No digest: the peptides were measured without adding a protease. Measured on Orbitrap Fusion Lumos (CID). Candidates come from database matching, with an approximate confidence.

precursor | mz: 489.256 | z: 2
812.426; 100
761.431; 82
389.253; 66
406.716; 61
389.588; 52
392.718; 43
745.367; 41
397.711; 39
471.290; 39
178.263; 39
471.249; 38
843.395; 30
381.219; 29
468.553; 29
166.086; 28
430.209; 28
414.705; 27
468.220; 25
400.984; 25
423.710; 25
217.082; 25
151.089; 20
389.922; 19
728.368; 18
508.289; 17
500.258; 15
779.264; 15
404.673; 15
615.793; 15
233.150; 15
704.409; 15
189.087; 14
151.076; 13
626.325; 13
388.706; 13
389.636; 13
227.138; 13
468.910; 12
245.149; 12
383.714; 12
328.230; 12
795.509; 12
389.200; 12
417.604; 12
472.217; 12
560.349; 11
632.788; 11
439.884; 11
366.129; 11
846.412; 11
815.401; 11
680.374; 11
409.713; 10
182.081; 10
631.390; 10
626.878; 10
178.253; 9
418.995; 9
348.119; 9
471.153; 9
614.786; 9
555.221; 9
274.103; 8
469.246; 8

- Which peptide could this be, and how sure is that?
  SEGPVRSVF 0.99

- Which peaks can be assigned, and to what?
  166.086 is y1 | 189.087 is a2 | 217.082 is b2 | 274.103 is b3 | 381.219 is y7 2+ | 397.711 is b8-H2O 2+ | 406.716 is b8 2+ | 508.289 is y4 | 626.325 is b6 | 704.409 is y6 | 761.431 is y7 | 812.426 is b8